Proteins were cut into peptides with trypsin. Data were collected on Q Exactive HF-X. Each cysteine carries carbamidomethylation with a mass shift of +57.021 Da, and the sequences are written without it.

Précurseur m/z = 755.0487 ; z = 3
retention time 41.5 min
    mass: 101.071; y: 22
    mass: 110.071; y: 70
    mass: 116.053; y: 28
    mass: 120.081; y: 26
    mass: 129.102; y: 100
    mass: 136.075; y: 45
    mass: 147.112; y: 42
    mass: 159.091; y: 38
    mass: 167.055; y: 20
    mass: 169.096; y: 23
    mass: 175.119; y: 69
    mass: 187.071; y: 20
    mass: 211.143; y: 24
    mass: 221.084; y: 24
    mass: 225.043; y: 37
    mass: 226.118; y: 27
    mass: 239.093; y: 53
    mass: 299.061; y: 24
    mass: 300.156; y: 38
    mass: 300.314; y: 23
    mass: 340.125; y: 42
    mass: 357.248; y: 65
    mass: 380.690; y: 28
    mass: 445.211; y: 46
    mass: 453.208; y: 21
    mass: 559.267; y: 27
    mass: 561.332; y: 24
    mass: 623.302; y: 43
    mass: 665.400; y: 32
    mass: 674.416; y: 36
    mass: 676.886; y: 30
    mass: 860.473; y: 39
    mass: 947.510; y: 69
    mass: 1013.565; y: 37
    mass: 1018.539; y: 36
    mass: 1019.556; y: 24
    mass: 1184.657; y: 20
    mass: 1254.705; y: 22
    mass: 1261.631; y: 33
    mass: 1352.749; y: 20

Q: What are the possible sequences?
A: SDHIAVHEIDQASGELTTLAR
ID confidence: 0.99
Other contenders: n/a

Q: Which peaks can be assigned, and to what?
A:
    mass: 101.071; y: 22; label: Q immonium
    mass: 110.071; y: 70; label: H immonium
    mass: 116.053; y: 28; label: unknown
    mass: 120.081; y: 26; label: unknown
    mass: 129.102; y: 100; label: unknown
    mass: 136.075; y: 45; label: unknown
    mass: 147.112; y: 42; label: unknown
    mass: 159.091; y: 38; label: unknown
    mass: 167.055; y: 20; label: unknown
    mass: 169.096; y: 23; label: unknown
    mass: 175.119; y: 69; label: y1
    mass: 187.071; y: 20; label: GE internal
    mass: 211.143; y: 24; label: unknown
    mass: 221.084; y: 24; label: unknown
    mass: 225.043; y: 37; label: unknown
    mass: 226.118; y: 27; label: unknown
    mass: 239.093; y: 53; label: unknown
    mass: 299.061; y: 24; label: unknown
    mass: 300.156; y: 38; label: GEL internal
    mass: 300.314; y: 23; label: unknown
    mass: 340.125; y: 42; label: b3
    mass: 357.248; y: 65; label: unknown
    mass: 380.690; y: 28; label: b7²⁺
    mass: 445.211; y: 46; label: b8²⁺
    mass: 453.208; y: 21; label: b4
    mass: 559.267; y: 27; label: b10²⁺
    mass: 561.332; y: 24; label: y5
    mass: 623.302; y: 43; label: b11²⁺
    mass: 665.400; y: 32; label: unknown
    mass: 674.416; y: 36; label: y6
    mass: 676.886; y: 30; label: unknown
    mass: 860.473; y: 39; label: y8
    mass: 947.510; y: 69; label: y9
    mass: 1013.565; y: 37; label: unknown
    mass: 1018.539; y: 36; label: y10
    mass: 1019.556; y: 24; label: unknown
    mass: 1184.657; y: 20; label: unknown
    mass: 1254.705; y: 22; label: unknown
    mass: 1261.631; y: 33; label: y12
    mass: 1352.749; y: 20; label: unknown

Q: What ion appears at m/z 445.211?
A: Peak at m/z 445.211, assigned b8²⁺: the first 8 residues (SDHIAVHE), charge 2+.